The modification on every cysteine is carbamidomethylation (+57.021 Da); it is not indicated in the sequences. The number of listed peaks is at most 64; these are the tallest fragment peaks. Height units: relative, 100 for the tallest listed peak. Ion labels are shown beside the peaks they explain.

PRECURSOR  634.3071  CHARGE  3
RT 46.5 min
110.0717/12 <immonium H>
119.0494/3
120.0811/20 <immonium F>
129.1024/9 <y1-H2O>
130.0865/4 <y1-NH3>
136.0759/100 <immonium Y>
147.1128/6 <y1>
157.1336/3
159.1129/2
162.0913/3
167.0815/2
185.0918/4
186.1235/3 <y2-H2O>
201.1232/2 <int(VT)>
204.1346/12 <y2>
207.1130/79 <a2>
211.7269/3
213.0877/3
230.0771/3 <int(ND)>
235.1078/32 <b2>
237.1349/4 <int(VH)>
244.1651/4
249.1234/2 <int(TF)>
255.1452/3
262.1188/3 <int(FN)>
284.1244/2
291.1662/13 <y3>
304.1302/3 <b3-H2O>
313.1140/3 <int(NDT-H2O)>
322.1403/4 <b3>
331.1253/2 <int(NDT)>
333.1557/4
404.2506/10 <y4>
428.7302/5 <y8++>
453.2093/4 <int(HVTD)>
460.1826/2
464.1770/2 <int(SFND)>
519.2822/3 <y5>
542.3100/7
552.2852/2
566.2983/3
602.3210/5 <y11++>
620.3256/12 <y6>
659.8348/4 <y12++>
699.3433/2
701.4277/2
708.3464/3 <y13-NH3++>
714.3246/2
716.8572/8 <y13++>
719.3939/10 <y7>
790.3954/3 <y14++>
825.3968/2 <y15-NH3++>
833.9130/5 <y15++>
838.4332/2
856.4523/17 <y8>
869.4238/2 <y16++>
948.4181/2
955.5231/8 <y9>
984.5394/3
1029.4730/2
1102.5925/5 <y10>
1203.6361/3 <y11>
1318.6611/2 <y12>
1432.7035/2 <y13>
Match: YASFNDTFVHVTDLSGK (0.99)
Modifications: none
Theoretical neutral mass: 1899.9003 Da
Error: -0.4 ppm
Matched intensity: 87%
Bond coverage: 16 of 16
Measured neutral mass: 1899.899 Da
Order taken from the database: none

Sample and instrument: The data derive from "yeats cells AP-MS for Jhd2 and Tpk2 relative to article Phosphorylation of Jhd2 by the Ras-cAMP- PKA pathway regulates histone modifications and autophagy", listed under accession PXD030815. Organism of origin: Saccharomyces cerevisiae. Conditions of this sample: material: affinity-purified protein complexes from cell lysate; medium: YPD rich medium; time: grown to OD600 1.0; extract: anti-FLAG or IgG bead affinity purification, on-bead trypsin digest. The enzyme used for digestion was trypsin. Acquisition: HCD on Q Exactive HF.